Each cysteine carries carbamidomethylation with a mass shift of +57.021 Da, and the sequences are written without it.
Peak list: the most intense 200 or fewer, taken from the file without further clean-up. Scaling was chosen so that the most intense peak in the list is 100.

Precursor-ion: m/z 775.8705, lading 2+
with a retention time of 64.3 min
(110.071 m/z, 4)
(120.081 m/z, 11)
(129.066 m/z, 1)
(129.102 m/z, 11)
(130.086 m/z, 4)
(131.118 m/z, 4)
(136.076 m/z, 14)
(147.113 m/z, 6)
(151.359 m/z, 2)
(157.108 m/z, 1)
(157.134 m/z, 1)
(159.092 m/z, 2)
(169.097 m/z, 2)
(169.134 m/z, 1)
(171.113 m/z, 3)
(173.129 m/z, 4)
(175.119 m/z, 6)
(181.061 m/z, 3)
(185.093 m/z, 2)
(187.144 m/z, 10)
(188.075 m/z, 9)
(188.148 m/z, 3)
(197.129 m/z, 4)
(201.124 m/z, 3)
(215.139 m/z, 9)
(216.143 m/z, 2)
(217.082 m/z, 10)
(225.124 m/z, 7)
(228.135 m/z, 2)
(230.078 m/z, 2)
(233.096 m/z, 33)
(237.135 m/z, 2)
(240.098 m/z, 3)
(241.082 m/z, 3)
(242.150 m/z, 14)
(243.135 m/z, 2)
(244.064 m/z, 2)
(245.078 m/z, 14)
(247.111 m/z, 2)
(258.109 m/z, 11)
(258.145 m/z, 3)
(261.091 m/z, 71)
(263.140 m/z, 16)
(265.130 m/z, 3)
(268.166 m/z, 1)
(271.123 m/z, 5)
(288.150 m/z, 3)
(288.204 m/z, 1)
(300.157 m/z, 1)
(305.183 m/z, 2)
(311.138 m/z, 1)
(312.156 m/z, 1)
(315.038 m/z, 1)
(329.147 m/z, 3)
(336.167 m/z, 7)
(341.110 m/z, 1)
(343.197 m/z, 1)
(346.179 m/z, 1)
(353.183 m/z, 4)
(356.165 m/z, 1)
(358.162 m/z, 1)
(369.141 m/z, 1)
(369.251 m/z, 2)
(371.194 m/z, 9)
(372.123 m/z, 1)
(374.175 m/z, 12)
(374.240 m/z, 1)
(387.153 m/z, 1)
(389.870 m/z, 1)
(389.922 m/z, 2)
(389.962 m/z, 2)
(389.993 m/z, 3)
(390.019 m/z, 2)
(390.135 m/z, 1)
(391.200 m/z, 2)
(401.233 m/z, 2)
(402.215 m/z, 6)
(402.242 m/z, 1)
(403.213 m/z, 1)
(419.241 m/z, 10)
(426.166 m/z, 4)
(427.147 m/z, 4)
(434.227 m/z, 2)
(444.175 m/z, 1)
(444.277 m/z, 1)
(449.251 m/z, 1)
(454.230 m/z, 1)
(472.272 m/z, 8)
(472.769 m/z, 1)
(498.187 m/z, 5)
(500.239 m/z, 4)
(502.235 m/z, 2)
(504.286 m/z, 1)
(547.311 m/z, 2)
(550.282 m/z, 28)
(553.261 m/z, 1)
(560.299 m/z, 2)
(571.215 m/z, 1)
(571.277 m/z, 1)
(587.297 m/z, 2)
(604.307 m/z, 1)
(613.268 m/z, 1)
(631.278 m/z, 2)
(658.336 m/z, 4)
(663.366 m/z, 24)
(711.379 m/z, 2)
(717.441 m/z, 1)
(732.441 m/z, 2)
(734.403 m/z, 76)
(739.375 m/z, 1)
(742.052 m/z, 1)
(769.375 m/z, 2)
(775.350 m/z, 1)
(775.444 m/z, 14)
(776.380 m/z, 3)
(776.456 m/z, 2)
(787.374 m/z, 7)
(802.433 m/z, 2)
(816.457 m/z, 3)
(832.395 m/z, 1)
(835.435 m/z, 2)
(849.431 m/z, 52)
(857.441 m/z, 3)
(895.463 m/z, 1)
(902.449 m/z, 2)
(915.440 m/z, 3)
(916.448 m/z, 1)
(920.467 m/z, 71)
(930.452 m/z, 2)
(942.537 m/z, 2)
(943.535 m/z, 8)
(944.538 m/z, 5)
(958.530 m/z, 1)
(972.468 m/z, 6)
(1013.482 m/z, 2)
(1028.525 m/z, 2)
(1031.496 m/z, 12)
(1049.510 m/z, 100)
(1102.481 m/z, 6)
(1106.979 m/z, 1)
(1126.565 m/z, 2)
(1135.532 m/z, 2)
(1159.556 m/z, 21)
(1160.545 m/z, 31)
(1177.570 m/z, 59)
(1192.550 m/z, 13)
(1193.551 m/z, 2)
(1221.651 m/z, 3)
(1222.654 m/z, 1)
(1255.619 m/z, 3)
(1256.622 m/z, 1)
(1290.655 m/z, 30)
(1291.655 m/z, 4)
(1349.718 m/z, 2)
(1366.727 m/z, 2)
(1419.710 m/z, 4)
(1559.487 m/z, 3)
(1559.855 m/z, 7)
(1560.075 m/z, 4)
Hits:
1. MEIQEADAIMRPF | 99%
Modified residues: none; Precursor mass error: -0.3 ppm; Explained intensity: 68%; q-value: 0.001; From protein: tRNA uridine 5-carboxymethylaminomethyl modification enzyme MnmG (mnmG, A0A0B7H0N6); Protein positions: 225-237; Termini: one end was not made by the enzyme
Annotated peaks: {"1049.51": "y9", "734.40": "y6", "920.47": "y8", "261.09": "b2", "1177.57": "y10", "849.43": "y7", "233.10": "a2", "1160.55": "y10-17", "1290.66": "y11", "550.28": "y4", "663.37": "y5", "1159.56": "y10-18", "263.14": "y2", "242.15": "internal-IQ", "1031.50": "y9-18", "374.18": "b3", "120.08": "Imm-F", "258.11": "internal-QE", "419.24": "y3", "215.14": "internal-EI-28", "371.19": "internal-EIQ", "472.27": "internal-AIMR", "225.12": "internal-EI-18", "402.22": "y3-17", "500.24": "internal-EIQE", "1291.66": "y11 isotope", "353.18": "internal-EIQ-18", "288.15": "internal-MR", "329.15": "internal-QEA", "240.10": "internal-QE-18", "401.23": "y3-18", "216.14": "internal-EI-28 isotope", "243.14": "internal-EI", "502.24": "b4", "902.45": "y8-18", "631.28": "b5", "444.18": "internal-QEAD", "346.18": "a3", "311.14": "internal-QEA-18", "300.16": "internal-DAI", "613.27": "b5-18", "387.15": "internal-EADA", "356.17": "b3-18"}

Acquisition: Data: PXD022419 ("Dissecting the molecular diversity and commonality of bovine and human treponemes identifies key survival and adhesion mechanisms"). The peptides result from digestion with trypsin. MS instrument: Q Exactive.